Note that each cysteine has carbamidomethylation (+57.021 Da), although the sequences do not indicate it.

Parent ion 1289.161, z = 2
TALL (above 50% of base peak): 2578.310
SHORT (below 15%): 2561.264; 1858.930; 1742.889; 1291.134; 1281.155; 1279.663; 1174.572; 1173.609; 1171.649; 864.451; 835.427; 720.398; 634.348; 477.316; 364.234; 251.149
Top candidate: HLLLNEDPLNSCPPLMVVATTSR - 0.90
Modified residues: only the fixed ones
Calculated mass: 2576.3091 Da
Matched intensity: 22%
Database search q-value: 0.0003
Source protein: Peroxisomal ATPase PEX6 (PEX6, Q13608)
Position in protein: 553-575
Precursor neutral mass: 2576.307 Da
Order not fixed by the main ion series: H1-L2, N5-E6, P8-C12, P13-L15, M16-V17, V18-R23
Peak identities: 634.348 y6; 864.451 y8; 1171.649 y11; 1742.889 y16; 251.149 b2; 364.234 b3; 477.316 b4; 720.398 b6; 835.427 b7

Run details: Sample organism: Homo sapiens. Experimental condition: strain: HCT116; material: cells; treatment: DSP crosslinking; extract: immunoprecipitation, on-bead tryptic digest. The digestion used trypsin. Recorded on Q Exactive Plus. Charge deconvolution was applied to those fragments whose charge was readable.